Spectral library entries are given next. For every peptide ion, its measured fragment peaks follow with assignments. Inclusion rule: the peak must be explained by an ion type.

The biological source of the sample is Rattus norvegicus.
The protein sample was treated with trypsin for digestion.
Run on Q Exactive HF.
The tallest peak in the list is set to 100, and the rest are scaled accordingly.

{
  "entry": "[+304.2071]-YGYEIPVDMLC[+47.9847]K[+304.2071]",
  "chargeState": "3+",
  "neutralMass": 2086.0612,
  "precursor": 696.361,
  "ms2": [[136.08,27,"immonium Y"],[169.13,13,"int(PV-CO)"],[183.15,2,"int(IP-CO)"],[197.13,6,"int(PV)"],[211.14,2,"int(IP)"],[219.08,3,"int(DM-CO)"],[247.07,2,"int(DM)"],[305.21,12,"cleaved tag"],[312.16,34,"int(PVD)"],[425.24,2,"int(IPVD)"],[440.28,3,"a(1)"],[443.20,8,"int(PVDM)"],[451.32,100,"y(1)"],[468.28,8,"b(1)"],[525.30,11,"b(2)"],[556.28,5,"int(PVDML)"],[584.30,5,"y(2)-H2O"],[602.31,24,"y(2)"],[660.37,5,"a(3)"],[688.36,21,"b(3)"],[715.40,7,"y(3)"],[789.41,11,"a(4)"],[817.41,100,"b(4)"],[902.49,8,"a(5)"],[930.49,46,"b(5)"],[961.46,3,"y(5)"],[1157.59,3,"y(7)"],[1241.63,5,"b(8)"]]
}
Confidence: fairly high

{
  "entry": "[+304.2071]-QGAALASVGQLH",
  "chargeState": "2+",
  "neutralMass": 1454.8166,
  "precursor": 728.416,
  "ms2": [[110.07,41,"immonium H"],[156.08,100,"y(1)"],[157.10,1,"int(VG)"],[159.11,2,"int(SV-CO)"],[186.09,5,"int(GQ)"],[187.11,3,"int(SV)"],[244.13,1,"int(SVG)"],[251.15,6,"y(2)-H2O"],[269.16,24,"y(2)"],[285.16,3,"int(VGQ)"],[305.21,6,"cleaved tag"],[372.19,1,"int(SVGQ)"],[379.21,2,"y(3)-H2O"],[380.19,4,"y(3)-NH3"],[397.22,2,"y(3)"],[405.28,2,"a(1)"],[433.27,12,"b(1)"],[437.21,2,"y(4)-NH3"],[454.24,12,"y(4)"],[490.29,5,"b(2)"],[533.34,3,"a(3)"],[553.31,4,"y(5)"],[561.33,17,"b(3)"],[604.37,2,"a(4)"],[632.37,48,"b(4)"],[640.34,7,"y(6)"],[711.38,5,"y(7)"],[717.46,4,"a(5)"],[719.41,3,"p-H2O(2+)"],[719.90,3,"p-NH3(2+)"],[745.45,52,"b(5)"],[788.50,2,"a(6)"],[816.49,49,"b(6)"],[824.46,2,"y(8)"],[875.53,3,"a(7)"],[885.51,33,"b(7)-H2O"],[895.50,2,"y(9)"],[903.52,37,"b(7)"],[966.54,1,"y(10)"],[974.60,4,"a(8)"],[984.58,19,"b(8)-H2O"],[1002.59,9,"b(8)"],[1023.56,4,"y(11)"],[1059.61,20,"b(9)"],[1159.68,5,"a(10)"],[1169.66,1,"b(10)-H2O"],[1187.67,23,"b(10)"],[1272.76,2,"a(11)"],[1300.76,9,"b(11)"],[1455.83,32,"p"]]
}
Confidence: high

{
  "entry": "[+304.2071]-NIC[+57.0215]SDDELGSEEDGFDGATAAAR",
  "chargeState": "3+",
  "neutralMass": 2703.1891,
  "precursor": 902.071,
  "ms2": [[120.08,8,"immonium F"],[145.06,3,"int(GS)"],[158.09,2,"y(1)-NH3"],[175.12,15,"y(1)"],[185.06,2,"int(SD-H2O)"],[189.09,3,"int(SE-CO)"],[199.07,4,"int(SE-H2O)"],[203.07,3,"int(SD)"],[217.08,7,"int(SE)"],[227.07,2,"int(DE-H2O)"],[229.13,2,"y(2)-NH3"],[231.06,2,"int(DD)"],[241.08,4,"int(EE-H2O)"],[245.08,10,"int(DE)"],[246.16,12,"y(2)"],[259.09,4,"int(EE)"],[305.21,3,"cleaved tag"],[317.19,10,"y(3)"],[318.09,9,"int(SDD)"],[320.12,2,"int(DGF)"],[346.12,2,"int(SEE)"],[360.10,4,"int(DDE)"],[388.23,10,"y(4)"],[419.26,21,"b(1)"],[447.14,4,"int(SDDE)"],[478.12,7,"int(C[+57.0215]SDD)"],[489.28,17,"y(5)"],[504.35,7,"a(2)"],[532.34,38,"b(2)"],[560.32,5,"y(6)"],[599.33,2,"y(7)-H2O"],[617.34,61,"y(7)"],[664.38,4,"a(3)"],[692.37,46,"b(3)"],[714.35,2,"y(8)-H2O"],[732.36,42,"y(8)"],[779.40,13,"b(4)"],[879.43,18,"y(9)"],[894.43,25,"b(5)"],[918.44,3,"y(10)-H2O"],[936.45,62,"y(10)"],[992.43,3,"b(6)-NH3"],[1009.46,53,"b(6)"],[1033.47,3,"y(11)-H2O"],[1051.48,48,"y(11)"],[1110.51,12,"a(7)"],[1120.49,6,"b(7)-H2O"],[1121.48,2,"b(7)-NH3"],[1138.50,100,"b(7)"],[1162.51,11,"y(12)-H2O"],[1180.52,39,"y(12)"],[1223.59,6,"a(8)"],[1233.57,3,"b(8)-H2O"],[1251.58,30,"b(8)"],[1290.59,3,"b(9)-H2O"],[1309.56,15,"y(13)"],[1367.64,2,"a(10)"],[1377.63,3,"b(10)-H2O"],[1395.64,3,"b(10)"],[1396.60,12,"y(14)"],[1435.61,10,"y(15)-H2O"],[1453.62,33,"y(15)"],[1506.67,3,"b(11)-H2O"],[1524.68,3,"b(11)"],[1566.70,4,"y(16)"]]
}
Confidence: high